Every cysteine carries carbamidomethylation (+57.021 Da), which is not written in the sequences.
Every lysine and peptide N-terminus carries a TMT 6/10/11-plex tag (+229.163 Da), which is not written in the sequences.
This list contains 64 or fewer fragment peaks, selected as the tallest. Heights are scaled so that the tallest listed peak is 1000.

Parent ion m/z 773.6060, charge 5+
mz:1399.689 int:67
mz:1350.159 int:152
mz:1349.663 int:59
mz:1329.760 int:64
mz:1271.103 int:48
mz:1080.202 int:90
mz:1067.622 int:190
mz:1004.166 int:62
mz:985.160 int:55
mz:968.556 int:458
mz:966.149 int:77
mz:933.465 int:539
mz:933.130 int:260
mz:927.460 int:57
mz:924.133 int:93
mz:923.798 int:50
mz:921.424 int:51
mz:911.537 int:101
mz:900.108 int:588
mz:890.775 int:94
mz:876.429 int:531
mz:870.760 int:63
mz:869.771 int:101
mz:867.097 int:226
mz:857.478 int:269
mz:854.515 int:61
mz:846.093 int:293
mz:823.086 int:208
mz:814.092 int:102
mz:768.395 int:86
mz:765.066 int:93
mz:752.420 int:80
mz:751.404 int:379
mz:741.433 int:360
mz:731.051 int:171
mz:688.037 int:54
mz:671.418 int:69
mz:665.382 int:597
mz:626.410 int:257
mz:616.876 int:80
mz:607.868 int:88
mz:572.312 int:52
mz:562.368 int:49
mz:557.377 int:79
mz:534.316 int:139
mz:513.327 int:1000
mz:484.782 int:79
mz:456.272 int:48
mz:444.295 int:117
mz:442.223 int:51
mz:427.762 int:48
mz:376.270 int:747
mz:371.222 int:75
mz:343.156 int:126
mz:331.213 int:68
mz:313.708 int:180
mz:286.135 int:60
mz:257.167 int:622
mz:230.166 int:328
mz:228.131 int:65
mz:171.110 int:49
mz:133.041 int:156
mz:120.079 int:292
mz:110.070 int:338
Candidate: TIINADKDGDGRISFEEFCAVVGGLDIHK
Certainty: high
Mods: only the fixed ones
Theoretical neutral mass: 3863.0496 Da
Share of listed intensity explained: 86%
Backbone bonds with an ion: 22 of 28
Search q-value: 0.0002
Protein match: Calcineurin subunit B type 1 (Ppp3r1, Q63810)
Position in protein: 136-164
Order taken from the database: A5-D6, G9-D10, G11-R12, I13-F15, E17-F18
Interpreted peaks: y1 = 376.27, y2 = 513.33, y2^2 = 257.17, y3 = 626.41, y3^2 = 313.71, y4 = 741.43, y4^2 = 371.22, y5 = 854.52, y5^2 = 427.76, y6 = 911.54, y6^2 = 456.27, y7 = 968.56, y7^2 = 484.78, y8 = 1067.62, y8^2 = 534.32, b1 = 331.21, b2 = 444.30, b3 = 557.38, b4 = 671.42, b6 = 857.48, b7^2 = 607.87, b8 = 1329.76, b8^2 = 665.38, b10^2 = 751.40, b12^3 = 572.31, b15^3 = 688.04, b16^3 = 731.05, b18^3 = 823.09, b19^3 = 876.43, b20^2 = 1349.66, b20^3 = 900.11, b21^3 = 933.13, b22^3 = 966.15, b23^3 = 985.16, b24^3 = 1004.17, b26^3 = 1080.20, internal AV = 171.11, internal IN = 228.13, internal GLD = 286.14, internal GGLD = 343.16, imm(H) = 110.07, imm(F) = 120.08, imm(C(cam)) = 133.04, cleaved tag = 230.17, b21^3 iso1 = 933.47, b20^2 iso1 = 1350.16

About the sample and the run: The sample was taken from Mus musculus. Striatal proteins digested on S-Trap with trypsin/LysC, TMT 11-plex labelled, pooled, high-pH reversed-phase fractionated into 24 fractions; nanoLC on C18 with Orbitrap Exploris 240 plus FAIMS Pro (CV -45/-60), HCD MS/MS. Sample details: run type: fraction series; material: striatum; mixed conditions: vehicle + L-dopa and sitagliptin + L-dopa; fraction: fraction 11. Digestion: trypsin. Instrument: Orbitrap Exploris 240; fragmentation: HCD.